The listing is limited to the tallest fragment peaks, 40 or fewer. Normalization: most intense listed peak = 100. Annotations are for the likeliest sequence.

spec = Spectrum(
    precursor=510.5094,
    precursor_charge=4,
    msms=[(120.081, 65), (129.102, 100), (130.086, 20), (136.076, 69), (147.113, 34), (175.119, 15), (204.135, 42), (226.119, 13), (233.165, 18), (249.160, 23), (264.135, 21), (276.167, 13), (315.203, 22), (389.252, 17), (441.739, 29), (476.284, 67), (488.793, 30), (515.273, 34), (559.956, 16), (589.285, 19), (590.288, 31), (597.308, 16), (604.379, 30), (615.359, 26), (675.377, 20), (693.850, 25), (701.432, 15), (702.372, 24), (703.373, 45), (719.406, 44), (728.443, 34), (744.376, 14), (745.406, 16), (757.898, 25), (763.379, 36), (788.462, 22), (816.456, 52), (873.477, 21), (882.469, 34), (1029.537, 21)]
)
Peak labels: 120.081: imm F; 136.076: imm Y; 175.119: y1; 276.167: y2; 389.252: y3; 441.739: y7^2+; 476.284: y4; 515.273: y8^2+; 559.956: y13^3+; 604.379: y5; 693.850: y11^2+; 719.406: y6; 757.898: y12^2+; 882.469: y7; 1029.537: y8
Assignment: M[Oxidation]TLYKDELFYDKSITR
Estimated probability: 0.99
Modifications: oxidation on M1
Monoisotopic mass: 2038.0081 Da
Precursor error: +0.2 ppm
Precursor neutral mass: 2038.008 Da

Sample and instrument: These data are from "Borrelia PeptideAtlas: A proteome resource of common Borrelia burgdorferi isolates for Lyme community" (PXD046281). The sample derives from Borreliella burgdorferi. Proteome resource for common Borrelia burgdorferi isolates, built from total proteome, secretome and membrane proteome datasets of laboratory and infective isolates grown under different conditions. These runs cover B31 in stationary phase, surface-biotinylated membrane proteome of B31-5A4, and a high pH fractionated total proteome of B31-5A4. Recorded for this sample: run type: fraction series; strain: B31-5A4; extract: total proteome, high pH reversed-phase fractionation; fraction: fraction 5.